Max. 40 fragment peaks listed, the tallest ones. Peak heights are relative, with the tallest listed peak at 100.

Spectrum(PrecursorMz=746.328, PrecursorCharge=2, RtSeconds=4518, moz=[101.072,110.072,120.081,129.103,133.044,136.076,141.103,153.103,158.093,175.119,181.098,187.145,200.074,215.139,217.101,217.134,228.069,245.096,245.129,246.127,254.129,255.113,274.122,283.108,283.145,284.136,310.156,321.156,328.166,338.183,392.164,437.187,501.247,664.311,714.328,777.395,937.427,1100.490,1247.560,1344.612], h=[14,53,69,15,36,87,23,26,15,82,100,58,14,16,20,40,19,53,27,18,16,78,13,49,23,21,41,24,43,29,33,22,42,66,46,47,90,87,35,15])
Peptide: M(ox)PFYC(cam)LYYYR
How sure: very strong, 99%
Chemical formula: C72H94N14O17S2; Monoisotopic mass: 1490.6363 Da; Backbone bonds with an ion: 9 of 9; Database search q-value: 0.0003; Protein match: Cell division cycle protein 23 homolog (CDC23, Q9UJX2); Position in protein: 414-423; Protein's organism: Homo sapiens; Observed mass: 1490.641 Da; Order taken from the database: none
Identified fragments:
120.081 immonium F
133.044 immonium C(cam)
136.076 immonium Y
158.093 y1-NH3
175.119 y1
181.098 b2-CH4SO
217.101 a2
217.134 internal PF-CO
245.096 b2
245.129 internal PF
246.127 internal C(cam)L-CO
274.122 internal C(cam)L
321.156 y2-NH3
328.166 b3-CH4SO
338.183 y2
392.164 b3
437.187 internal YC(cam)L
501.247 y3
664.311 y4
714.328 parent-CH4SO++
777.395 y5
937.427 y6
1100.490 y7
1247.560 y8
1344.612 y9

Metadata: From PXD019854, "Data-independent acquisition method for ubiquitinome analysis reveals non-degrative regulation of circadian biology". Species: Homo sapiens. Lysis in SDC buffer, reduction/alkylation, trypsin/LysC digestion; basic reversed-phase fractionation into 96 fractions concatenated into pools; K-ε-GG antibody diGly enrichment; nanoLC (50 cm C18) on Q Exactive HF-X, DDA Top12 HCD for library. Experimental condition: strain: U2OS; material: cells; treatment: MG132 (proteasome inhibitor); dose: 10 µM; time: 4 h; medium: DMEM with 10% fetal bovine serum; extract: diGly (K-ε-GG) antibody enrichment; fraction: pool P2. Digestion was done with trypsin. Tandem mass spectra were obtained by HCD.